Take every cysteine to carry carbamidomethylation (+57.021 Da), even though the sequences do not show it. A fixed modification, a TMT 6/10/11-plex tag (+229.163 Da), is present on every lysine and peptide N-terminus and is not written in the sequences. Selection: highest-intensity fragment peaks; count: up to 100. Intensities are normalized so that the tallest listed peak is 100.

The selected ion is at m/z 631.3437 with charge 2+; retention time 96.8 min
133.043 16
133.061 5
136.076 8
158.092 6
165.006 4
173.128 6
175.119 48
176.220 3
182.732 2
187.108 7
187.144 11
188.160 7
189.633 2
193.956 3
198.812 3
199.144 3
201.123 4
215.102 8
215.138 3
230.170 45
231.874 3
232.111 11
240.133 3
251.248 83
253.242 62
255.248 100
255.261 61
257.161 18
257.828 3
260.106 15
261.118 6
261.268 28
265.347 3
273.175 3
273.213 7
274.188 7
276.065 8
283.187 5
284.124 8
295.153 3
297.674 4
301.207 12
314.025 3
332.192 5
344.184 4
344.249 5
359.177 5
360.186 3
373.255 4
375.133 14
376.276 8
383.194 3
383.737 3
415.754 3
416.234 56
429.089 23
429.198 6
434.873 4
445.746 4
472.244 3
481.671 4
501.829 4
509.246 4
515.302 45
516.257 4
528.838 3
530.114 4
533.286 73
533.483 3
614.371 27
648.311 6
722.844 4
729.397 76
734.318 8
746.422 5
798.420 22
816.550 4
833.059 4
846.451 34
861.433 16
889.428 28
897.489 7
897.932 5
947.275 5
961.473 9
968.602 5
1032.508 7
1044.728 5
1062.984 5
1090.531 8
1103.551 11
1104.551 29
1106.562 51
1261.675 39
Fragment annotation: y1 +R = 175.119 | y2 +V = 274.188 | y3 +V = 373.255 | y4 +C = 533.286 | y5 +D = 648.311 | y7 +VV = 846.451 | y8 +D = 961.473 | b1 +A = 301.207 | b2 +D = 416.234 | b3 +V = 515.302 | b4 +V = 614.371 | b5 +D = 729.397 | b6 +C = 889.428 | y1-NH3 = 158.092 | y2-NH3 = 257.161 | y4-NH3 = 516.257 | a1 = 273.213 | a6 = 861.433 | precursor = 1261.675 | int. CVV = 359.177 | int. VDC = 375.133 | int. DVVD = 429.198 | imm C(cam) = 133.043 | whole tag = 230.170
Best hit: ADVVDCVVR (firm)
Elemental formula: C50[13C]4H93N14[15N]O17S | Monoisotopic mass: 1260.6699 Da | Backbone bonds with an ion: 8 of 8 | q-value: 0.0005 | Neutral mass: 1260.673 Da | Order taken from the database: none

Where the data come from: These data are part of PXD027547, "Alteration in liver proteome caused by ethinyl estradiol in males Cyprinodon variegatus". Sample from Cyprinodon variegatus. Sample conditions: run type: fraction series; material: liver; sex: male; TMT mix: 5 ethinyl estradiol 100 ng/L pools and 5 solvent control (DMSO) pools; time: 7 days exposure. The proteins underwent trypsin digestion. Instrument for these spectra: LTQ Orbitrap Elite.